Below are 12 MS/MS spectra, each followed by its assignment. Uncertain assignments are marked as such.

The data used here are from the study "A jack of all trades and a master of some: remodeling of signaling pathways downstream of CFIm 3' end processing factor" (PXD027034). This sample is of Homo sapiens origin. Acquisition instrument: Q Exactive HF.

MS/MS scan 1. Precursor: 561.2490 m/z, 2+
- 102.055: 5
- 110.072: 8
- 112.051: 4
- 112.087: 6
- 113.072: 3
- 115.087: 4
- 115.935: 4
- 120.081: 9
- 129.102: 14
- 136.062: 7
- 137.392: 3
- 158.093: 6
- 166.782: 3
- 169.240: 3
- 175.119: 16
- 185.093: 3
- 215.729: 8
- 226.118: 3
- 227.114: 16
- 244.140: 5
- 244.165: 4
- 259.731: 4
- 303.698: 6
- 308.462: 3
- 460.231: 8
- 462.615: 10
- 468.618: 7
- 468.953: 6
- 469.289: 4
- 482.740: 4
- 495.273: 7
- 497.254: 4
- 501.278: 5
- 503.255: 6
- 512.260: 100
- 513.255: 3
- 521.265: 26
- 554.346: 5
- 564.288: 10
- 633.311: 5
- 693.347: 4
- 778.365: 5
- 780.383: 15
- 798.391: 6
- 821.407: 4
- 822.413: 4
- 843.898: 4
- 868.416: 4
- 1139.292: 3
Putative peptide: unknown

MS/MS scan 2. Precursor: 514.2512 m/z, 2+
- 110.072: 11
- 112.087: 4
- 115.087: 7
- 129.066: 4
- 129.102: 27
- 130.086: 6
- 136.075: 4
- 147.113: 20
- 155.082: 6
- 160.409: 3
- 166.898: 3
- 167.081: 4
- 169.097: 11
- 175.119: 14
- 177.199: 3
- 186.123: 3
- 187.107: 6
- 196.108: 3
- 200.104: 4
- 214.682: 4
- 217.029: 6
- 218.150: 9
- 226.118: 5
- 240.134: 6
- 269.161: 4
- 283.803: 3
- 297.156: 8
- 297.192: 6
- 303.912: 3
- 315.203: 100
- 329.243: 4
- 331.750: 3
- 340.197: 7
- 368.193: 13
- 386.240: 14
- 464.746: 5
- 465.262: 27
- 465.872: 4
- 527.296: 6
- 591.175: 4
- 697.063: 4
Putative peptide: no peptide assigned

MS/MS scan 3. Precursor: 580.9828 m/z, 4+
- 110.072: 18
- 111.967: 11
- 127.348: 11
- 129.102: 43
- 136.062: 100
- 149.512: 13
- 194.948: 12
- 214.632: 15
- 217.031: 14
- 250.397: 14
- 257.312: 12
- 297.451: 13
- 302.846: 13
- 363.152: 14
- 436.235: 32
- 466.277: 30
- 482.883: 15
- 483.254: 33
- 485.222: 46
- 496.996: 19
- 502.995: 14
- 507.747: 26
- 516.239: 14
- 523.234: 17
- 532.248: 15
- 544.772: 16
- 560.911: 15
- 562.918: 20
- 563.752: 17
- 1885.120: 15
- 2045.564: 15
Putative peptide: unknown

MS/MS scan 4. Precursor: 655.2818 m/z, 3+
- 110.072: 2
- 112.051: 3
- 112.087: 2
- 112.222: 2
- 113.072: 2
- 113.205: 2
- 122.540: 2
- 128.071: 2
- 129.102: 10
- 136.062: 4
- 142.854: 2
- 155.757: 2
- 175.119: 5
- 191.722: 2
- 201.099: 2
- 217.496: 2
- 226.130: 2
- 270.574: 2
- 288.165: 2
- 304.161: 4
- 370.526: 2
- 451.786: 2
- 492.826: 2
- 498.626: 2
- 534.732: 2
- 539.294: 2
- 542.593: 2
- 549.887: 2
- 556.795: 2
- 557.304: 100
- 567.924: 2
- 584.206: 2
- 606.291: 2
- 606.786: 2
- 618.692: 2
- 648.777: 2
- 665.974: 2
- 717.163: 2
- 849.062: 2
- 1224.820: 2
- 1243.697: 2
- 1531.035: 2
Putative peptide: no confident match

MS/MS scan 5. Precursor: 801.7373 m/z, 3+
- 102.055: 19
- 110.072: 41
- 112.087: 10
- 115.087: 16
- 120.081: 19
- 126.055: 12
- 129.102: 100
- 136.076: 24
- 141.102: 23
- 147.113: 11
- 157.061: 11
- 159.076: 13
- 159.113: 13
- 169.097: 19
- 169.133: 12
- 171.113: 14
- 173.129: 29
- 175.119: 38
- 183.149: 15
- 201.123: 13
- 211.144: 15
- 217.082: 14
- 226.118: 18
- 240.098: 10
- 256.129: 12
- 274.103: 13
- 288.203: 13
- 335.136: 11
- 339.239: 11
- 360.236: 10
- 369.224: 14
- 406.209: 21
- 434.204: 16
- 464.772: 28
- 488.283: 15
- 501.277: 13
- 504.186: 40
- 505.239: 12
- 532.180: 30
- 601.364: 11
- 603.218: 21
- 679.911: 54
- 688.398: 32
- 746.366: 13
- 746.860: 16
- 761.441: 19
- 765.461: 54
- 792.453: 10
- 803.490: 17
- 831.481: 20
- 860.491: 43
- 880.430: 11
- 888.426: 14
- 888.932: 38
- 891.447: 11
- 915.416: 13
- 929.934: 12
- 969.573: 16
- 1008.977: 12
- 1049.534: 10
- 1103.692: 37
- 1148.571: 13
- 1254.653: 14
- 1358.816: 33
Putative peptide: no confident match

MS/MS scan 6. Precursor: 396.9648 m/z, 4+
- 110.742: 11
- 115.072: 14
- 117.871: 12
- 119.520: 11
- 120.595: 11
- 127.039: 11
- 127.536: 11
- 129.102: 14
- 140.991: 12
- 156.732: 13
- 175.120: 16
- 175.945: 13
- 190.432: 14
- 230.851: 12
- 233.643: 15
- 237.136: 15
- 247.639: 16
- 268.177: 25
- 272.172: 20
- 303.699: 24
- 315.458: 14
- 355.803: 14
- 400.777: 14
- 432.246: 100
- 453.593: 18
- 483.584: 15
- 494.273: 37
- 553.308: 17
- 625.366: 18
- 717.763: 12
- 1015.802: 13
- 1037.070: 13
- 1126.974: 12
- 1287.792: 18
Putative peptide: no confident match

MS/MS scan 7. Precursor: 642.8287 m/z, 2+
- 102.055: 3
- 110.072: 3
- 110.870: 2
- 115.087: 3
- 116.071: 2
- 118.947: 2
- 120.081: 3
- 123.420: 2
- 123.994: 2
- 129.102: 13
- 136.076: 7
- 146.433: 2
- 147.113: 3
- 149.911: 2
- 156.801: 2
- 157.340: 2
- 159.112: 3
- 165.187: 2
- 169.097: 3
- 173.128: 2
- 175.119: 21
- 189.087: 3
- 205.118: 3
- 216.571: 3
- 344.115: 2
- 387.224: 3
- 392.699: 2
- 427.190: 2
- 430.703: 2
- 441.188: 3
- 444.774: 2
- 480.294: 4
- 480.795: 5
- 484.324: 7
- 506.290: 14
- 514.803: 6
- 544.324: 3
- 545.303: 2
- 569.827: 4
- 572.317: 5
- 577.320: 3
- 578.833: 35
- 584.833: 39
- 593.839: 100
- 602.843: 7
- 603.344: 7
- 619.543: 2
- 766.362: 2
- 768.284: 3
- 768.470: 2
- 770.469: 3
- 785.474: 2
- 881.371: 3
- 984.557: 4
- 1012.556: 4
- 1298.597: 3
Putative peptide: no peptide assigned

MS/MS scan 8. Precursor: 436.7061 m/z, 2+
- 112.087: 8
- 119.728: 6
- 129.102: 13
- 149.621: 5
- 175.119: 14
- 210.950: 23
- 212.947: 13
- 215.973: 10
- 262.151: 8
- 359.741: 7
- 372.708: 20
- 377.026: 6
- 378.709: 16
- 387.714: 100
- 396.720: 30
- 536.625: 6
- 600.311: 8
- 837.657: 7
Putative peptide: unidentified

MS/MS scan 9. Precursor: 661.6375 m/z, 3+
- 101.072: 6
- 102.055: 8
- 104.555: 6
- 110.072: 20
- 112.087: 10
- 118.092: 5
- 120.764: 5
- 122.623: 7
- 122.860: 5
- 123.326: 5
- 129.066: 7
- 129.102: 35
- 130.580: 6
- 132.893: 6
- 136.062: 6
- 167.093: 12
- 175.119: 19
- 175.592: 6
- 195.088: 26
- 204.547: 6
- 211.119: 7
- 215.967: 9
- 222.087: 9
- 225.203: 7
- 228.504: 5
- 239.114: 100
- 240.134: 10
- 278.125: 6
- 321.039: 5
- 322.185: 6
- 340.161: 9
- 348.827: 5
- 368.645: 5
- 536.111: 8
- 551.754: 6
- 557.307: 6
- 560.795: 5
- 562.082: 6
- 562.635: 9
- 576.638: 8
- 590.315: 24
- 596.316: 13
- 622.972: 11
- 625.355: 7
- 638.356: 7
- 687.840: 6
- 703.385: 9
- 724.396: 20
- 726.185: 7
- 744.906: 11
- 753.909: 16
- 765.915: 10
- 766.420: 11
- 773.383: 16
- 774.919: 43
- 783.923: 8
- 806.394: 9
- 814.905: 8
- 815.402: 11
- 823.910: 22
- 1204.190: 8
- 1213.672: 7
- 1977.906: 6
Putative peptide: no peptide assigned

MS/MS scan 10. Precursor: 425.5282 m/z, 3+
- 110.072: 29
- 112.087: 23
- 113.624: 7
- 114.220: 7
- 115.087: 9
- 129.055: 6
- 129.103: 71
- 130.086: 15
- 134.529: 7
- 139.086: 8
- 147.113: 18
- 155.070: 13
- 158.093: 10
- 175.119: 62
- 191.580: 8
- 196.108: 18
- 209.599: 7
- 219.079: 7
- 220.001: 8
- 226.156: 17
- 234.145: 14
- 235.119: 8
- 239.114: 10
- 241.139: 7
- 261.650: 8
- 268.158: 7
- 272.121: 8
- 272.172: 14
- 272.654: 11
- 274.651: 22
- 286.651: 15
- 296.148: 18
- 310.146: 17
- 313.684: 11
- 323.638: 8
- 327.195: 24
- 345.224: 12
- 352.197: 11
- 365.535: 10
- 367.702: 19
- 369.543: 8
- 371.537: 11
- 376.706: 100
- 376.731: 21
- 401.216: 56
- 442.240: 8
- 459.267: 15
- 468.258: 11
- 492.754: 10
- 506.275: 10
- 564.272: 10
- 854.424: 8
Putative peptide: none found

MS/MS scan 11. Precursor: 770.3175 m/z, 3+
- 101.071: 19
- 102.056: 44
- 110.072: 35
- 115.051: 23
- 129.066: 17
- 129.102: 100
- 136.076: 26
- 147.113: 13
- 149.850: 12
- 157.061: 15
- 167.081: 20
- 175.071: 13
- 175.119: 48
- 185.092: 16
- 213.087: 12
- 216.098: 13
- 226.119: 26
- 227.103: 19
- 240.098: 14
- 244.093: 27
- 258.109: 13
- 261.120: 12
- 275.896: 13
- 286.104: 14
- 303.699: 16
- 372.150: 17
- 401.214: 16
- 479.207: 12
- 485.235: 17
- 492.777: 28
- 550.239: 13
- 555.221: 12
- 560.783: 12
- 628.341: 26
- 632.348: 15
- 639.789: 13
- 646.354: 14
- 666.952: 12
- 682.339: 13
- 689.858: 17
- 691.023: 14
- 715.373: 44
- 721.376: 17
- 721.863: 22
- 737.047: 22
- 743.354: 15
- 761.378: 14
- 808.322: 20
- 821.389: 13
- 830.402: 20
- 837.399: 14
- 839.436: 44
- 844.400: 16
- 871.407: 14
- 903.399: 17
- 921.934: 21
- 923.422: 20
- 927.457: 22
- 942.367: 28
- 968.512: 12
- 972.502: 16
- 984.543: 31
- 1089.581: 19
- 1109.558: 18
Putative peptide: none found

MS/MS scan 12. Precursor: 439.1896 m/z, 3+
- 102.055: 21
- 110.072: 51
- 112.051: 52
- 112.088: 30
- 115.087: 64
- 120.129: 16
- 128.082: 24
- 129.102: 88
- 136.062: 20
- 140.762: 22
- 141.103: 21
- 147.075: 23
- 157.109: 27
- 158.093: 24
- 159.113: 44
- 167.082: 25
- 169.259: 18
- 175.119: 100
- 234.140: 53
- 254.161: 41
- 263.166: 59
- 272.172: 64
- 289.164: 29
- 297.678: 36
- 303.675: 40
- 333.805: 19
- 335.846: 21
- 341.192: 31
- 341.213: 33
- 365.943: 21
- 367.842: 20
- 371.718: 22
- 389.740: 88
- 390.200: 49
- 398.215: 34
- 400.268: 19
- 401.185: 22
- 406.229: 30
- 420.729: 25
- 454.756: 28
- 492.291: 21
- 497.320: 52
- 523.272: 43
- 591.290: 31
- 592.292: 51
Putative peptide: no confident match